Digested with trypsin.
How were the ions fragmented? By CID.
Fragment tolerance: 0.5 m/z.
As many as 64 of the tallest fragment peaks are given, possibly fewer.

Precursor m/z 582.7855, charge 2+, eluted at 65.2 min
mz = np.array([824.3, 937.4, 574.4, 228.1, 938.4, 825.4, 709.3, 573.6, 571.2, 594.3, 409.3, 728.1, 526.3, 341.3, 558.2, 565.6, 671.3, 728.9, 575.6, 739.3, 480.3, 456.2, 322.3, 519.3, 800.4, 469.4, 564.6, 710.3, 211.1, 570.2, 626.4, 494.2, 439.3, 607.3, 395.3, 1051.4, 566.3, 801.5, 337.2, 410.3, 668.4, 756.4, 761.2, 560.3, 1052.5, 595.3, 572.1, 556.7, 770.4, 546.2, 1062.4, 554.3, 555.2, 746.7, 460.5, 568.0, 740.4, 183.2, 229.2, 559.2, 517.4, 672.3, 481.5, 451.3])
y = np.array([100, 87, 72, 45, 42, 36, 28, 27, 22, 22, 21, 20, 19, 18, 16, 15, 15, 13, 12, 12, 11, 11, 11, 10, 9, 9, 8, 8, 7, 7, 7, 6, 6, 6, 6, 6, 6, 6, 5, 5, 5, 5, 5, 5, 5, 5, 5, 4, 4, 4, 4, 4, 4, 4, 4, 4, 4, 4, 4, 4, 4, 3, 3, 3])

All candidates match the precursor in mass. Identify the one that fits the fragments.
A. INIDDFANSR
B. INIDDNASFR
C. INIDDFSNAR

The answer is B, INIDDNASFR.

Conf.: 99%
Fragment matches:
m/z 322.3: y2+
m/z 409.3: y3+
m/z 480.3: y4+
m/z 594.3: y5+
m/z 709.3: y6+
m/z 824.3: y7+
m/z 937.4: y8+
m/z 469.4: y8++
m/z 1051.4: y9+
m/z 526.3: y9++
m/z 228.1: b2+
m/z 341.3: b3+
m/z 456.2: b4+
m/z 571.2: b5+
m/z 756.4: b7+
m/z 211.1: b2-NH3+
m/z 439.3: b4-NH3+
m/z 554.3: b5-NH3+
m/z 668.4: b6-NH3+
m/z 739.3: b7-NH3+
m/z 573.6: p-H2O++
m/z 410.3: y3+ M+1
m/z 572.1: b5+ M+1
m/z 595.3: y5+ M+1
m/z 710.3: y6+ M+1
m/z 740.4: b7-NH3+ M+1
m/z 825.4: y7+ M+1
m/z 938.4: y8+ M+1
m/z 1052.5: y9+ M+1